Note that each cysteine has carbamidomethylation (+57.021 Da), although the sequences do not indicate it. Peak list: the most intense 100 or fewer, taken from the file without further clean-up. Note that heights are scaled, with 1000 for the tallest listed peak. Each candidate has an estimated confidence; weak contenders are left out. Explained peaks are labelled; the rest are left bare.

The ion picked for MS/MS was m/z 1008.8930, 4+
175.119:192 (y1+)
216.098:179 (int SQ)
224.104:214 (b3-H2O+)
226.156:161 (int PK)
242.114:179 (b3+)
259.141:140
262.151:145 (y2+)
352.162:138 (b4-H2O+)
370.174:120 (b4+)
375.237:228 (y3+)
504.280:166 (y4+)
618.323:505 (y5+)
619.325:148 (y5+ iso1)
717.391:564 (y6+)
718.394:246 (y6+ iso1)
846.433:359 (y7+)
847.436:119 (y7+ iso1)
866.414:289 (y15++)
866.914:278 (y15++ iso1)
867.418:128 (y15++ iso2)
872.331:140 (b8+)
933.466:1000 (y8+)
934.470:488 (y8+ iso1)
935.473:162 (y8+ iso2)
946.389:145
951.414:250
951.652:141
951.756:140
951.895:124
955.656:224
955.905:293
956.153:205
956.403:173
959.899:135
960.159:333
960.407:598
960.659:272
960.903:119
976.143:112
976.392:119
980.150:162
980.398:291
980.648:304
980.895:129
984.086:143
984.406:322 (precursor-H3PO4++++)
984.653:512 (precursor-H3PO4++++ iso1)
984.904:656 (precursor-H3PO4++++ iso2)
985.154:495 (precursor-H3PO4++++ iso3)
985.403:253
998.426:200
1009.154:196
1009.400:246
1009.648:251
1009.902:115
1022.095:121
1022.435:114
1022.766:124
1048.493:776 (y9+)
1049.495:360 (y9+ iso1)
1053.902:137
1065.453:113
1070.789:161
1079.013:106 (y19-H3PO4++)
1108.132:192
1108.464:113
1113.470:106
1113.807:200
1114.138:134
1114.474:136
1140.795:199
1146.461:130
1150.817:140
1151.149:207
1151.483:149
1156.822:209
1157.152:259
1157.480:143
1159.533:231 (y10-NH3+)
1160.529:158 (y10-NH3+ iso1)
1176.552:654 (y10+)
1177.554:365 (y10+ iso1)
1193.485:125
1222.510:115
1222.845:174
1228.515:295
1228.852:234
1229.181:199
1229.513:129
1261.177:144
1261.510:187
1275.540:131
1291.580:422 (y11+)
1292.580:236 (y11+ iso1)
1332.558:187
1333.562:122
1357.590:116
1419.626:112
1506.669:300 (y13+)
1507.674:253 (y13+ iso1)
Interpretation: GPSQEEEDNHS[Phospho]DEEDRAS[Phospho]EPKSQDQDSEVNELSR (confidence 98%)
Molecular formula: C151H236N48O78P2
Monoisotopic mass: 4031.5451 Da
Matched intensity: 52%
Precursor neutral mass: 4031.543 Da
Stretches of unproven order: G1-S3, E5-D8, N9-E19, P20-K21, S22-Q23

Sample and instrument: Species listed for the study: Saccharomyces cerevisiae and Homo sapiens. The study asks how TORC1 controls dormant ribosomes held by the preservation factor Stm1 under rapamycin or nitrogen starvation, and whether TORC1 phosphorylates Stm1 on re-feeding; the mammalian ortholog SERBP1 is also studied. Sample conditions: extract: phosphopeptides (Fe(III)-IMAC enrichment). Run on Orbitrap Fusion Lumos.